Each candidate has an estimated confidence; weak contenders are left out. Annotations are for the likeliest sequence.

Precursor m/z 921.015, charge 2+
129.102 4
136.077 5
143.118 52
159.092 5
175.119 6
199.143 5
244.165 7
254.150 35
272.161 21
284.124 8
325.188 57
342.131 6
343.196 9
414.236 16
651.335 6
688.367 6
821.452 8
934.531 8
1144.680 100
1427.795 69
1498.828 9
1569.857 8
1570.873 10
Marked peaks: y1 175.119, y5 651.335, y7 821.452, y8 934.531, y10 1144.680, y13 1427.795, y14 1498.828, y15 1569.857, b2 272.161, b3 343.196, b4 414.236, b2-H2O 254.150, b3-H2O 325.188, a1 143.118, a2 244.165, int. PAD 284.124, y15 M+1 1570.873
Proposed peptide: (cam)-ITAAPADPILGLTDIFR
Conf.: likely
Alternative assignments: n/a

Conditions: Proteins were digested with trypsin. Measured on Q Exactive HF (HCD).